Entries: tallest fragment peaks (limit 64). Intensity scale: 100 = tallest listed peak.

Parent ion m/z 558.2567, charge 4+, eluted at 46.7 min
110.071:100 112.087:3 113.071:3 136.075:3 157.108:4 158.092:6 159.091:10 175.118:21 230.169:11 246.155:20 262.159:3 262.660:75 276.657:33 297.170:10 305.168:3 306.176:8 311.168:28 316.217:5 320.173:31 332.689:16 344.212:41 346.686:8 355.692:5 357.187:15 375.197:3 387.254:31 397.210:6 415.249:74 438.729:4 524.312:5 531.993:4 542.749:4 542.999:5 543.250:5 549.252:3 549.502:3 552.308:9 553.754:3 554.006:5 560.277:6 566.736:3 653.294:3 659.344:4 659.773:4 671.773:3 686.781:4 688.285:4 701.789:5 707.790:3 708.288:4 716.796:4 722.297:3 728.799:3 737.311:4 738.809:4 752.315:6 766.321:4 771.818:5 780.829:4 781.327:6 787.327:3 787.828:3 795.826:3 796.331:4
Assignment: not identified
Precursor neutral mass: 2228.998 Da

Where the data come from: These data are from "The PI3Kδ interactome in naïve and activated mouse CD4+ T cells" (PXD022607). Derived from Mus musculus. Proteolytic enzyme: trypsin. Instrument and fragmentation method: Q Exactive Plus, HCD.